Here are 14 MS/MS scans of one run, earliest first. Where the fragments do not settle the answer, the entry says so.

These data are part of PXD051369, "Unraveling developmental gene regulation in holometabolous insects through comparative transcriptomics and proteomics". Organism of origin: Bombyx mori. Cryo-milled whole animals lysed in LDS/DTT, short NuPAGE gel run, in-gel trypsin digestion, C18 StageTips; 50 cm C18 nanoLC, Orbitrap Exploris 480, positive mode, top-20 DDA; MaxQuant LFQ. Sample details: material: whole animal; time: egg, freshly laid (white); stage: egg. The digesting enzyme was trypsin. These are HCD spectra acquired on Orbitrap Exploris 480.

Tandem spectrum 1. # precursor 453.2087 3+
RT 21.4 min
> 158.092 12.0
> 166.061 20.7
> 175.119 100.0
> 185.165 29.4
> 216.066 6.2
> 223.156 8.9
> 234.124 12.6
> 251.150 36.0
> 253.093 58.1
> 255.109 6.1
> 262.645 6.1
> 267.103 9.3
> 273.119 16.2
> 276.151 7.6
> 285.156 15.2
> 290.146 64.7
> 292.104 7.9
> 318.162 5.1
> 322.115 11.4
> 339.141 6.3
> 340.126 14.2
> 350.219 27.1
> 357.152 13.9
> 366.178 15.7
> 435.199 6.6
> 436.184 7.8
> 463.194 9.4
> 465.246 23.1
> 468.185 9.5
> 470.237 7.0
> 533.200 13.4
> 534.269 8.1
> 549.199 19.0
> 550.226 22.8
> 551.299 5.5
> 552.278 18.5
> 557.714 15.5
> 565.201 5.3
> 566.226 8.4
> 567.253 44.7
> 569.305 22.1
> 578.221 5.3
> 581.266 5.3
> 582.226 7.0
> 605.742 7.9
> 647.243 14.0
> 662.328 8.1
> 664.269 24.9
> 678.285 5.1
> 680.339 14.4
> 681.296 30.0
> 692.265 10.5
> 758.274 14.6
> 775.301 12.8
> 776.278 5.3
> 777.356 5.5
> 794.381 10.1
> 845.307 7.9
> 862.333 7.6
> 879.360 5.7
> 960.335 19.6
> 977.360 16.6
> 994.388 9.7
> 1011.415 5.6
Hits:
1) IIHDSQN(-17.03)NYDR 35%
2) IIHDSQNN(-17.03)YDR 25%
3) IIHDSQ(-17.03)NNYDR 15%
4) other 25%
Positional isomers that this scan does not fully resolve.
Marked peaks under the best match:
158.092,y1-NH3
175.119,y1
273.119,y2-NH3
290.146,y2
322.115,int. HDS-H2O
340.126,int. HDS
366.178,int. IHD
435.199,y3-H2O
436.184,y3-NH3
468.185,int. HDSQ
550.226,y4-NH3
557.714,y9-NH3++
566.226,y9++
567.253,y4
647.243,y5-NH3
664.269,y5
775.301,y6-NH3
862.333,y7-NH3
879.360,y7
977.360,y8-NH3
994.388,y8

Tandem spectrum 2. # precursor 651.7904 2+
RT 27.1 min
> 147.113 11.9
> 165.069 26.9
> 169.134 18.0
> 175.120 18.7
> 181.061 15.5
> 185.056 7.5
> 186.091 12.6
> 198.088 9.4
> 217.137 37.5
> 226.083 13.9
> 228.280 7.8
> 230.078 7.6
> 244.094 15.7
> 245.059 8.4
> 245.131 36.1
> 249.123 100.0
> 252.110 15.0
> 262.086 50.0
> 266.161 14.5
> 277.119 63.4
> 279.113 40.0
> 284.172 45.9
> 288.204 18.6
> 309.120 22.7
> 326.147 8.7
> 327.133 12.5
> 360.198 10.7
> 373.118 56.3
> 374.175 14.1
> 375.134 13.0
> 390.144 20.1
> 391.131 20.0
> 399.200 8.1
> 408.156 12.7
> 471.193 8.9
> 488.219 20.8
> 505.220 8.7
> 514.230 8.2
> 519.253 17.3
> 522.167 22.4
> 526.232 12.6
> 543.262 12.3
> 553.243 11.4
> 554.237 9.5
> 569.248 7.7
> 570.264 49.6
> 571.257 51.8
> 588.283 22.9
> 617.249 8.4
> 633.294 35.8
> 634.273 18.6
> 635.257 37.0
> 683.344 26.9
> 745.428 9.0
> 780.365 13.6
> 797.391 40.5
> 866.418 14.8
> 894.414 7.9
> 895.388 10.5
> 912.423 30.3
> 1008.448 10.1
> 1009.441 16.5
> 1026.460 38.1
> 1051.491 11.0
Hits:
1) FENN(+0.98)NLGNDHK 98%
Marked peaks:
147.113,y1
249.123,a2
266.161,y2-H2O
277.119,b2
284.172,y2
399.200,y3
505.220,y9-NH3++
553.243,y5-NH3
569.248,y10-H2O++
570.264,y5
683.344,y6
780.365,y7-NH3
797.391,y7
894.414,y8-H2O
895.388,y8-NH3
912.423,y8
1008.448,y9-H2O
1009.441,y9-NH3
1026.460,y9

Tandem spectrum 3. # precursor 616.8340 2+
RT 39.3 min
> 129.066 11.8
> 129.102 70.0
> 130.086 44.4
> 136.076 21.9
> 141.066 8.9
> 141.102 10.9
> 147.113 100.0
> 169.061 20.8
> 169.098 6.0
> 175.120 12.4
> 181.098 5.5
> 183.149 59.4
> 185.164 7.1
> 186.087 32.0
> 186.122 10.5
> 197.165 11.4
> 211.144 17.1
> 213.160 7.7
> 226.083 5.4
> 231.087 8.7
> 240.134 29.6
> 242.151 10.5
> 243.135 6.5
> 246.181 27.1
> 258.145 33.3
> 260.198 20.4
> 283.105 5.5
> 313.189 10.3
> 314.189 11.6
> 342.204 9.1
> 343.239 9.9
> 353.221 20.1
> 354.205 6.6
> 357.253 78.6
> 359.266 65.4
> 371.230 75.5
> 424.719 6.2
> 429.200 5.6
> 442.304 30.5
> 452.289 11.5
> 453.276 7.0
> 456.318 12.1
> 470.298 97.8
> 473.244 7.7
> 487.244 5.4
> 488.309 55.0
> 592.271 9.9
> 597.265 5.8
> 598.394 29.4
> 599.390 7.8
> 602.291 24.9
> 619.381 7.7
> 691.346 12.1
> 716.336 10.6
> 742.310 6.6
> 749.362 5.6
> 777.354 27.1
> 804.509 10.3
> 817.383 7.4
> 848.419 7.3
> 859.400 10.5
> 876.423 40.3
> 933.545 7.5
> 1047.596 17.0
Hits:
1) GQNEK(+57.02)YVPIK 75%
2) other 25%
Marked peaks:
129.102,y1-H2O
130.086,y1-NH3
136.076,Y immonium
147.113,y1
169.061,b2-NH3
186.087,b2
260.198,y2
283.105,b3-NH3
357.253,y3
456.318,y4
487.244,b8++
592.271,int. NEK(+57.02)Y
597.265,b5-NH3
619.381,y5
749.362,a6
777.354,b6
804.509,y6
859.400,b7-NH3
876.423,b7
933.545,y7
1047.596,y8

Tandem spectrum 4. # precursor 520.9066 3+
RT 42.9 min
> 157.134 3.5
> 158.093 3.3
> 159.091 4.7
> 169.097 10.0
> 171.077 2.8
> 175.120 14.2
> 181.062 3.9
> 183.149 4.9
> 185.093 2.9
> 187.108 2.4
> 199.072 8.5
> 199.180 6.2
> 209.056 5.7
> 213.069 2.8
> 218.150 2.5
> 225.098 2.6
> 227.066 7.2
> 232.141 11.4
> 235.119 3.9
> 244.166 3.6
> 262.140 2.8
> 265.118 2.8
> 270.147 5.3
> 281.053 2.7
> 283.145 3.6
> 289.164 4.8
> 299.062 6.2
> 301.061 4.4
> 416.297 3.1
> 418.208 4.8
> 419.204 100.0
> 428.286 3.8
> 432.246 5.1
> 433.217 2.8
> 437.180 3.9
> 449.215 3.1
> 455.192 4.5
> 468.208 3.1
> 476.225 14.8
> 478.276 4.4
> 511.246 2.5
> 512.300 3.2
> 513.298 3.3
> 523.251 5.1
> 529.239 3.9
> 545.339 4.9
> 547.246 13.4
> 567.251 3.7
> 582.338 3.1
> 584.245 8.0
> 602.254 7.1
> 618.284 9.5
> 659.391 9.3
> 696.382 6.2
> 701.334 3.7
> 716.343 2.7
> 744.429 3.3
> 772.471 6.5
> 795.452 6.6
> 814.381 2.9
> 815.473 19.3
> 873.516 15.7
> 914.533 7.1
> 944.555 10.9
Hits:
1) (+42.01)-SSHTFVNQAEENR 90%
Marked peaks:
158.093,y1-NH3
175.120,y1
199.072,b2-H2O
265.118,y4-H2O++
289.164,y2
418.208,y3
437.180,b4-H2O
455.192,b4
529.239,y4-H2O
547.246,y4
584.245,b5-H2O
602.254,b5
618.284,y5
701.334,b6
716.343,y12++

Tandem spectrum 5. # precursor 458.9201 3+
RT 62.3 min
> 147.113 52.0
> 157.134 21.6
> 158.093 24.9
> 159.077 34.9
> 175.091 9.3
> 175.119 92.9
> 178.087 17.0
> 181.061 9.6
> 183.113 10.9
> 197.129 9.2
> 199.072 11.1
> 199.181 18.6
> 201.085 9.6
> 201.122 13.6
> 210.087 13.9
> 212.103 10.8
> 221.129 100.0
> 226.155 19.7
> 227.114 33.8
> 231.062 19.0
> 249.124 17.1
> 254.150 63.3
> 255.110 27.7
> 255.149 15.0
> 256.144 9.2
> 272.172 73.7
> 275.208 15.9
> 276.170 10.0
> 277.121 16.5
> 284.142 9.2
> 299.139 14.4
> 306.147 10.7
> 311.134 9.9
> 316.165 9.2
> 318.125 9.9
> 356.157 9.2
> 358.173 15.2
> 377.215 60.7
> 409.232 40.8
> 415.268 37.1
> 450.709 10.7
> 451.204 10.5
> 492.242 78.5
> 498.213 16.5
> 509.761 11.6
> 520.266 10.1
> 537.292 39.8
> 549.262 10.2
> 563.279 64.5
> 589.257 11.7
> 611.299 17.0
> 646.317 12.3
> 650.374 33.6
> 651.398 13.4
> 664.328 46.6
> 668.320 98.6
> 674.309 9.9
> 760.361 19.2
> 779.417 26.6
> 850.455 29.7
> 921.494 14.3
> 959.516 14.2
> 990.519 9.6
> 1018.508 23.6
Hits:
1) SAILS(-18.01)AAELQHPR 55%
2) S(-18.01)AILSAAELQHPR 25%
3) other 20%
Positional isomers that this scan does not fully resolve.
Marked peaks under the best match:
158.093,y1-NH3
159.077,b2
175.119,y1
212.103,int. S(-18.01)AA
254.150,b3-H2O
255.149,y2-NH3
272.172,y2
409.232,y3
520.266,y4-NH3
537.292,y4
650.374,y5
779.417,y6
850.455,y7
921.494,y8
990.519,y9

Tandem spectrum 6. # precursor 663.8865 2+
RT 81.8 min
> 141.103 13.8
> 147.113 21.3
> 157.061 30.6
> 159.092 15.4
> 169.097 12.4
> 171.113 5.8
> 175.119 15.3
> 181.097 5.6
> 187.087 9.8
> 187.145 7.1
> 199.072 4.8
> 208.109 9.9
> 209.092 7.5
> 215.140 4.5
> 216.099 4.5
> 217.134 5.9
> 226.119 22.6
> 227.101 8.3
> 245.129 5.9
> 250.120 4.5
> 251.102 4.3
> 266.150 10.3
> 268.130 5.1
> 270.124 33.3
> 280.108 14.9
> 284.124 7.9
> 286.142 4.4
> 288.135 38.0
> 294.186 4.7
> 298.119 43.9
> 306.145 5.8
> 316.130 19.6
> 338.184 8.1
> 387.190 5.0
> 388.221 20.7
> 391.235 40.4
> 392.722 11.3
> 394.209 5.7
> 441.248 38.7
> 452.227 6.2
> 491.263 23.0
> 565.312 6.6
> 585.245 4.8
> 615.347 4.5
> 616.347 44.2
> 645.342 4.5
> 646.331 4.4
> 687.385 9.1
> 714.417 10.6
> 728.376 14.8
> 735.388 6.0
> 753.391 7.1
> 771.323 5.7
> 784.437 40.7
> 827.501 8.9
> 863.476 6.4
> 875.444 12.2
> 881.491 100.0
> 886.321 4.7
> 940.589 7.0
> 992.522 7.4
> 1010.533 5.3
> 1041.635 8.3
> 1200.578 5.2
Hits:
1) DK(+42.01)TLIVNLPGSK 20%
2) (+42.01)-DKTLIVNLPGSK 10%
3) other 70%
Positional isomers that this scan does not fully resolve.
Marked peaks under the best match:
147.113,y1
268.130,b2-H2O
286.142,b2
387.190,b3
388.221,y4
615.347,y6
714.417,y7
827.501,y8
940.589,y9
1041.635,y10

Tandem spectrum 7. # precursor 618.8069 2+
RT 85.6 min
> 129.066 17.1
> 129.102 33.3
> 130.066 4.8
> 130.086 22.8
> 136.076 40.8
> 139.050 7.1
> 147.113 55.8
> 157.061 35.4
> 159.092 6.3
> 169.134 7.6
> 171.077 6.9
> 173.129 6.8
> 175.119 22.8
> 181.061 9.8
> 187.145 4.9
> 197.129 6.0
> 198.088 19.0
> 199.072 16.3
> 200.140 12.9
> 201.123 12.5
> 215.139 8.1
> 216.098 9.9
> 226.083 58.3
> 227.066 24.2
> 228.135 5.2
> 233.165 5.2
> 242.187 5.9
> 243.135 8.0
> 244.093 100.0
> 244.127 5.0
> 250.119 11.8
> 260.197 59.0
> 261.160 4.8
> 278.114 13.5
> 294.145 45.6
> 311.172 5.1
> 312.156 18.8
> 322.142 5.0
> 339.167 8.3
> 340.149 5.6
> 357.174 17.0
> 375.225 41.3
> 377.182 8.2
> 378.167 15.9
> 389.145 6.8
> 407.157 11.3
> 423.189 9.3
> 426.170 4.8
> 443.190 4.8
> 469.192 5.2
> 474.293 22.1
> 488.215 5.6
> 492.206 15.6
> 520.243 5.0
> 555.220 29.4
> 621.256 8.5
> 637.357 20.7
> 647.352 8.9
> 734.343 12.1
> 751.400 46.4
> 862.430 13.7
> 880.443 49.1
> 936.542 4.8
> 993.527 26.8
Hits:
1) (+42.01)-SNLENYVDIK 75%
2) other 25%
Marked peaks:
129.102,y1-H2O
130.086,y1-NH3
136.076,Y immonium
147.113,y1
200.140,int. NL-CO
215.139,int. LE-CO
216.098,a2
226.083,b2-H2O
227.066,b2-NH3
228.135,int. NL
242.187,y2-H2O
243.135,int. LE
244.093,b2
250.119,int. NY-CO
260.197,y2
278.114,int. NY
339.167,b3-H2O
340.149,b3-NH3
357.174,b3
375.225,y3
377.182,int. NYV
378.167,int. YVD
389.145,int. ENY-H2O
407.157,int. ENY
469.192,b4-NH3
474.293,y4
492.206,int. NYVD
520.243,int. LENY
637.357,y5
751.400,y6
862.430,y7-H2O
880.443,y7
993.527,y8

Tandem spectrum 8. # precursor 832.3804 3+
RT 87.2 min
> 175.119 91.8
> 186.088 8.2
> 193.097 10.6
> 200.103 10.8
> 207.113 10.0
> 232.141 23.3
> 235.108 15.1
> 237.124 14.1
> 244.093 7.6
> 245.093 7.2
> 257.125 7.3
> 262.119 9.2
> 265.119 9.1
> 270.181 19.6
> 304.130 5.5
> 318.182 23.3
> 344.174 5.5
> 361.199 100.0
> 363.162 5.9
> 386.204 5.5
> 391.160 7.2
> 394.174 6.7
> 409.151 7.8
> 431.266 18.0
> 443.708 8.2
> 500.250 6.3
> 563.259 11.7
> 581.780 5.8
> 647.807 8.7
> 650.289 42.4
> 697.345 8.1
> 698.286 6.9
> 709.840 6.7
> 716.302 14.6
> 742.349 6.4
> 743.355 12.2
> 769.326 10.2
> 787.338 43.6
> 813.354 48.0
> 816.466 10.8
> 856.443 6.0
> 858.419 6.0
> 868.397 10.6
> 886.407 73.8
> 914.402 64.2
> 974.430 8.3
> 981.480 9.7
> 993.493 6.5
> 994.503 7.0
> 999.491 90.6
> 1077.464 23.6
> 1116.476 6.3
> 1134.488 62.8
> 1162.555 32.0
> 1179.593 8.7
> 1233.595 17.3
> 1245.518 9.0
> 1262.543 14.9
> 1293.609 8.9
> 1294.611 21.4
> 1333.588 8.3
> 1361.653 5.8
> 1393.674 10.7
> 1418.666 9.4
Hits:
1) (+42.01)-YGQSTHAVIYAQGYTYSSDWR 65%
2) other 35%
Marked peaks:
175.119,y1
186.088,int. GQ
200.103,int. AQ
235.108,a2
237.124,int. YT-CO
245.093,b2-H2O
257.125,int. AQG
265.119,int. YT
344.174,y2-NH3
361.199,y2
391.160,b3
394.174,b7++
443.708,b8++
500.250,b9++
563.259,y4
581.780,b10++
650.289,y5
698.286,b6-H2O
709.840,b13++
716.302,b6
769.326,b7-H2O
787.338,b7
813.354,y6
868.397,b8-H2O
886.407,b8
914.402,y7
981.480,b9-H2O
999.491,b9
1077.464,y8
1116.476,y9-H2O
1134.488,y9
1162.555,b10
1233.595,b11
1245.518,y10-NH3
1262.543,y10
1333.588,y11
1361.653,b12
1418.666,b13

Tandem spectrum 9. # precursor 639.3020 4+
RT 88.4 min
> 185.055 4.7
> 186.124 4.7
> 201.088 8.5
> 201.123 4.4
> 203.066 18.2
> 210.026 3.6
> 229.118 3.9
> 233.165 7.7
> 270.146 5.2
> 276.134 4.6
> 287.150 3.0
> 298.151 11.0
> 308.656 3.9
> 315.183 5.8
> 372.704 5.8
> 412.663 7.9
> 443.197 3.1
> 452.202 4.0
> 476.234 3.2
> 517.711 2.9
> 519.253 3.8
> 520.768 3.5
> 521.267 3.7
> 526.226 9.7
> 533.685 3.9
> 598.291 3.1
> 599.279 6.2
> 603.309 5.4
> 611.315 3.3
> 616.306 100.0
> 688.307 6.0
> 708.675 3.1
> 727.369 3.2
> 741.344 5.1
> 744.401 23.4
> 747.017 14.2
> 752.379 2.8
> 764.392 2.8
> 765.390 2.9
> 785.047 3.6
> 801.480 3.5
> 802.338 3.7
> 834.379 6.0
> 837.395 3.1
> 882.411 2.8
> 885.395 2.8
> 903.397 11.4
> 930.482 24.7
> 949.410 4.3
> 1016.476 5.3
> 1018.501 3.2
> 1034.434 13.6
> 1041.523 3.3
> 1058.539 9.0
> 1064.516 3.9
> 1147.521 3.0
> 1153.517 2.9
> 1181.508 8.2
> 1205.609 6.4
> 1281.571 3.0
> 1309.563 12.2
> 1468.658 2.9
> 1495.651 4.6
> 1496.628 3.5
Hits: none found

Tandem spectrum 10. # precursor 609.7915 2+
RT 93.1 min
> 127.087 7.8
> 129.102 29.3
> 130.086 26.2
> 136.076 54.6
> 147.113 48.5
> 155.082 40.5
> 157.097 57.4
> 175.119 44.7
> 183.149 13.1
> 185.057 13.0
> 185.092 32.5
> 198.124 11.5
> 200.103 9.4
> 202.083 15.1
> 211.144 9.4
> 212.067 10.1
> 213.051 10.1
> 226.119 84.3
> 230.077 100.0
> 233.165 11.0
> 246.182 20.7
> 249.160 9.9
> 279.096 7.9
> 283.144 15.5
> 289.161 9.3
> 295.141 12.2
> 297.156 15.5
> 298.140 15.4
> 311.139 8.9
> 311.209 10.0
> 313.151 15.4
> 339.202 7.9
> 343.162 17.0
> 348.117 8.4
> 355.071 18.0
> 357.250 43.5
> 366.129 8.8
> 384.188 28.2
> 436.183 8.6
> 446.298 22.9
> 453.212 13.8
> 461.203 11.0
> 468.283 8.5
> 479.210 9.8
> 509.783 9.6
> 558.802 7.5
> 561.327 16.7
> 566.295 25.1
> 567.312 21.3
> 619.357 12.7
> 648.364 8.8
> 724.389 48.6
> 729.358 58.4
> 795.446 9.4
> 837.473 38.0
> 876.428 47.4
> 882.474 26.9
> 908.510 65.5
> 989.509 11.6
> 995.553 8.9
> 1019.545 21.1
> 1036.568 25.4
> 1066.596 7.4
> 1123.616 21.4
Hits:
1) DNLFYIYN(+0.98)R 85%
2) other 15%
Marked peaks:
136.076,Y immonium
175.119,y1
202.083,a2
212.067,b2-H2O
213.051,b2-NH3
230.077,b2
343.162,b3
436.183,y3-NH3
453.212,y3
566.295,y4
729.358,y5
876.428,y6
989.509,y7

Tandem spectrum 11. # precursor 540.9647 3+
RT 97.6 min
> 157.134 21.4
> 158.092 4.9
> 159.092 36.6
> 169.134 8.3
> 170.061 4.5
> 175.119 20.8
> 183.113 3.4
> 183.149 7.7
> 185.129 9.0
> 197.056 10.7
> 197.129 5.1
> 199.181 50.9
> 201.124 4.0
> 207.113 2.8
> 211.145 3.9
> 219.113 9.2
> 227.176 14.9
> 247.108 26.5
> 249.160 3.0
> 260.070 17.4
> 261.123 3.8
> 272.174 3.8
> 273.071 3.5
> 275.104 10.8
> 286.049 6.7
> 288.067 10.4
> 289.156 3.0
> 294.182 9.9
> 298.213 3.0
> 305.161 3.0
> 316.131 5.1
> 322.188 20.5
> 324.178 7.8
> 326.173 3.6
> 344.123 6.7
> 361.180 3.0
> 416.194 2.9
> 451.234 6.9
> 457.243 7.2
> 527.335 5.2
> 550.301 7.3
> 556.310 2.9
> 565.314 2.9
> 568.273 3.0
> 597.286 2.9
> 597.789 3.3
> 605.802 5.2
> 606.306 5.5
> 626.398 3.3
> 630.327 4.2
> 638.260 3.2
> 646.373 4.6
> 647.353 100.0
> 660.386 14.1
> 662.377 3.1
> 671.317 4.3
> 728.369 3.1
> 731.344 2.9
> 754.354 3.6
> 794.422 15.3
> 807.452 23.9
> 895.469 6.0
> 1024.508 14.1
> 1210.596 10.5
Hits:
1) LIALWENN(-17.03)KVYFK 35%
2) LIALWEN(-17.03)NKVYFK 35%
3) other 30%
Positional isomers that this scan does not fully resolve.
Marked peaks under the best match:
159.092,W immonium
199.181,a2
227.176,b2
294.182,y2
298.213,b3
457.243,y3
556.310,y4
597.286,y9-NH3++
597.789,y9-NH3++ isotope
605.802,y9++
606.306,y9++ isotope
895.469,y7
1024.508,y8
1210.596,y9

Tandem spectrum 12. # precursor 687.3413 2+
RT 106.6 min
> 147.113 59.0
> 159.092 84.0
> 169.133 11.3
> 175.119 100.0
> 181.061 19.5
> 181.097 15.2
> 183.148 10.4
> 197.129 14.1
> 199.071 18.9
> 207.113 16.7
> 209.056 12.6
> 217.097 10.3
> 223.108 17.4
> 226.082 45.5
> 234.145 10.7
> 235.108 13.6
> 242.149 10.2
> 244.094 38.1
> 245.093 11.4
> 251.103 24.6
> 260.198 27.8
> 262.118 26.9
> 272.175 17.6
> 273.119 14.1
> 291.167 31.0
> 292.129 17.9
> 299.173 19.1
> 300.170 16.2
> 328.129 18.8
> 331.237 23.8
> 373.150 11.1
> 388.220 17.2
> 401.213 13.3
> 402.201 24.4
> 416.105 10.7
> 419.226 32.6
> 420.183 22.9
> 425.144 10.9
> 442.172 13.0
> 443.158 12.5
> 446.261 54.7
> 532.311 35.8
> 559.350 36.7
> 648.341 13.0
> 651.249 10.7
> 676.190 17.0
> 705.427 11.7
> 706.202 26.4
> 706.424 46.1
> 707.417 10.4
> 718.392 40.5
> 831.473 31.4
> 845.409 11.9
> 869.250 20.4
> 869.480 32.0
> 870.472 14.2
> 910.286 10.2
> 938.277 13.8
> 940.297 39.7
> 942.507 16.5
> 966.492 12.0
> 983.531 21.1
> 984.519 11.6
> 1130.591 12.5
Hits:
1) ENFNYFLN(+0.98)ALK 99%
Marked peaks:
147.113,y1
226.082,b2-H2O
244.094,b2
260.198,y2
331.237,y3
373.150,b3-H2O
446.261,y4
559.350,y5
651.249,b5-NH3
706.424,y6
869.480,y7
966.492,y8-NH3
983.531,y8
1130.591,y9

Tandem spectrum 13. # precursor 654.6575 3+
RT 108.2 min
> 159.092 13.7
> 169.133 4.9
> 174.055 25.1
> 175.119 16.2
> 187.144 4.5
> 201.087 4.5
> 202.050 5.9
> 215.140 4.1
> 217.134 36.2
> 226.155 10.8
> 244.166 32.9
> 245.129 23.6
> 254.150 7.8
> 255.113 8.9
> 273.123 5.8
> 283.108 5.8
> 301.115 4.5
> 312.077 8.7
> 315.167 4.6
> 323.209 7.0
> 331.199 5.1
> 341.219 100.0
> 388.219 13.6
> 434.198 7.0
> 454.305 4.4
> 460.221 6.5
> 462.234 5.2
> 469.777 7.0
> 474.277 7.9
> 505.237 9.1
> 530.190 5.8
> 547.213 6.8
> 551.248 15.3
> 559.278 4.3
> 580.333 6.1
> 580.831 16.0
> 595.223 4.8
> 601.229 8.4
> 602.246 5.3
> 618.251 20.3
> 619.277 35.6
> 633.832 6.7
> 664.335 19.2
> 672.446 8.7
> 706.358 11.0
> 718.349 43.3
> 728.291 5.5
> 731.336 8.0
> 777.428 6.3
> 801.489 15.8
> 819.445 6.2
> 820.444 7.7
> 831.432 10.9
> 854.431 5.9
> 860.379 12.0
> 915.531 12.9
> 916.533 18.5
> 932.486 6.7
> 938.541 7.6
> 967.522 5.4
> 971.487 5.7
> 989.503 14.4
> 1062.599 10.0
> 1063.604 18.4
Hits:
1) (+42.01)-QFNDALELGTIVNASGDR 80%
2) other 20%
Marked peaks:
175.119,y1
273.123,y2-NH3
301.115,b2-NH3
434.198,y4
505.237,y5
530.190,b4-NH3
547.213,b4
601.229,b5-NH3
602.246,y6-NH3
618.251,b5
619.277,y6
718.349,y7
731.336,b6
831.432,y8
860.379,b7
932.486,y9
971.487,y10-H2O
989.503,y10

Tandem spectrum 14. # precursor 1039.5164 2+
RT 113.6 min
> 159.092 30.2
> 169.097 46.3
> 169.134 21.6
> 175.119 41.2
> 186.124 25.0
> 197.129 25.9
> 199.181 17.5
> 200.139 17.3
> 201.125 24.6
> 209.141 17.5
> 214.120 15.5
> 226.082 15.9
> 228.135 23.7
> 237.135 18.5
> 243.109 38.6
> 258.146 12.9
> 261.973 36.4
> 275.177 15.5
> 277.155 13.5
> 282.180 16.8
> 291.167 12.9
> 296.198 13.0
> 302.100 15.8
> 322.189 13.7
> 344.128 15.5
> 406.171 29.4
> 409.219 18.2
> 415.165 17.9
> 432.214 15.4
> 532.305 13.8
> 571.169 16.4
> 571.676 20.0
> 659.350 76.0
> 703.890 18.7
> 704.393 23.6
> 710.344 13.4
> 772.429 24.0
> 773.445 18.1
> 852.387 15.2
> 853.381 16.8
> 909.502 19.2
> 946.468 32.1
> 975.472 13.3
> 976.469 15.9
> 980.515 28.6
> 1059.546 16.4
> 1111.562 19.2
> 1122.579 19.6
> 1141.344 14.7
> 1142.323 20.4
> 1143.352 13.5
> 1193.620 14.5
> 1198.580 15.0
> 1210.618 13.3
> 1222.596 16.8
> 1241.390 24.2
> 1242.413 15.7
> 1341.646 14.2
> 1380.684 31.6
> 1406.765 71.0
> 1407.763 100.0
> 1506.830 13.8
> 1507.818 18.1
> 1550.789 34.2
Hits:
1) DMPAIGLGTYLGFDQN(-17.03)GVVK 25%
2) DMPAIGLGTYLGFDQ(-17.03)NGVVK 10%
3) other 65%
Positional isomers that this scan does not fully resolve.
Marked peaks under the best match:
344.128,b3
415.165,b4
946.468,y9
1059.546,y10
1380.684,y13
1550.789,y15